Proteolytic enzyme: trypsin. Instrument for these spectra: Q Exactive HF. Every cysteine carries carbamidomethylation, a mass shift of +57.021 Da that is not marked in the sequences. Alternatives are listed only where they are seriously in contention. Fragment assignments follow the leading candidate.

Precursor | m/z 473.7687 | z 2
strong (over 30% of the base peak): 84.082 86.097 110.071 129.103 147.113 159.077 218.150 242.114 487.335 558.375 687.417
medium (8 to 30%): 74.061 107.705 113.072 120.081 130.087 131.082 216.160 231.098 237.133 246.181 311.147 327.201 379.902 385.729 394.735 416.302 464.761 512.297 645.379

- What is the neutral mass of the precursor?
  945.523 Da, which is the difference m/z − 1.00728 multiplied by 2.

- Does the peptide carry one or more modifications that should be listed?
  No.

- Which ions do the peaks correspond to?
  * 147.113 = y1
* 416.302 = y3
* 487.335 = y4
* 558.375 = y5
* 687.417 = y6
* 394.735 = y7++
* 159.077 = b2
* 129.103 = y1-H2O
* 130.087 = y1-NH3
* 385.729 = y7-H2O++
* 242.114 = b3-H2O
* 131.082 = a2
* 464.761 = p-H2O++
* 231.098 = TE internal
* 74.061 = Imm-T
* 84.082 = Imm-K-NH3
* 86.097 = Imm-L/I

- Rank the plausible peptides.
  GTTEAALRK, 99%

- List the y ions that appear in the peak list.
  y1, y3, y4, y5, y6 and y7.

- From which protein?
  Serpin domain-containing protein (A0A7M6UNT5), residues 88 to 96.